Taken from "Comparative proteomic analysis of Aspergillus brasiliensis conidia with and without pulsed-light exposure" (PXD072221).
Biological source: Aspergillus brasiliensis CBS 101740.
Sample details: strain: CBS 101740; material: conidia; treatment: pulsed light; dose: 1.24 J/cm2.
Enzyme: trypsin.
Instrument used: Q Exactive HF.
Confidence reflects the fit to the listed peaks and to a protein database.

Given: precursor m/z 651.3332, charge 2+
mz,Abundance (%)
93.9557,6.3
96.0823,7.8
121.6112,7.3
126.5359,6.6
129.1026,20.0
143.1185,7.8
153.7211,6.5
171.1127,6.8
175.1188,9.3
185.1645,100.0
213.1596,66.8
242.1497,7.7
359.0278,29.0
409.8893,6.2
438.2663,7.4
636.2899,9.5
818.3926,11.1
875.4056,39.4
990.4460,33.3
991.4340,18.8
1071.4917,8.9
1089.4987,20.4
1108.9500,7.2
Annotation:
  129.10 y1-H2O
  185.16 a2
  213.16 b2
  818.39 y7
  875.41 y8
  990.45 y9
  1071.49 y10-H2O
  1089.50 y10
Candidate: VLVDGPSTEEQK
Match confidence: probable
Formula: C55H92N14O22
Monoisotopic mass: 1300.6511 Da
Precursor error: +0.6 ppm
Bonds covered: 4 of 11
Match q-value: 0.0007
Organism: Aspergillus brasiliensis
Precursor neutral mass: 1300.652 Da